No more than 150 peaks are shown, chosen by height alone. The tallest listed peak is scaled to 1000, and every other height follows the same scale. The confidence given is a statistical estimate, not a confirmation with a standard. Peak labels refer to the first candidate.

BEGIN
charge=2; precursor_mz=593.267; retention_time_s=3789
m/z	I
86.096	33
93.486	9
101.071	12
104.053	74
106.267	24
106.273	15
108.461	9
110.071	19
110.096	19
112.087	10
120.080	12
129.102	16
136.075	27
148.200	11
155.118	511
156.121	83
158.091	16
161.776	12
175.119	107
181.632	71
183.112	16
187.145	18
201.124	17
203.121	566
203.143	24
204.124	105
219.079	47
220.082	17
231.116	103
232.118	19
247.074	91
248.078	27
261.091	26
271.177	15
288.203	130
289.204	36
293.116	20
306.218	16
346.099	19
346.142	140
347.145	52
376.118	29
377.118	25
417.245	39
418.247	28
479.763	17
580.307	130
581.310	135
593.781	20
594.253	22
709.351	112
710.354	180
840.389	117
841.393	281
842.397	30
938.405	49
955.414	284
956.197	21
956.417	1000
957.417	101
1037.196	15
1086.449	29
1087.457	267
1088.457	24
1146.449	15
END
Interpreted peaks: y1+ +R = 175.119, y2+ +L = 288.203, y3+ +E = 417.245, y4+ +Y = 580.307, y5+ +E = 709.351, y6+ +M = 840.389, y7+ +D = 955.414, y8+ +M = 1086.449, b2+ +VM = 231.116, b3+ +D = 346.142, y1-NH3+ = 158.091, y2-NH3+ = 271.177, a2+ = 203.121, int DME = 376.118, imm(L/I) = 86.096, imm(M) = 104.053, imm(R-NH3) = 112.087, imm(Y) = 136.075, a2+ 13C = 204.124, b2+ 13C = 232.118, y2+ 13C = 289.204, b3+ 13C = 347.145
Call: VMDMEYELR
Probability correct: 99%
Mods: none
Molecular formula: C50H80N12O17S2
Matched intensity: 39%
Bonds covered: 8 of 8
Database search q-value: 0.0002
Precursor neutral mass: 1184.519 Da
Residues whose order the peaks leave open: none

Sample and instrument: The sample was taken from Arabidopsis thaliana. Proteolytic enzyme: trypsin. For these measurements the instrument was Orbitrap Fusion and fragmentation was done by HCD.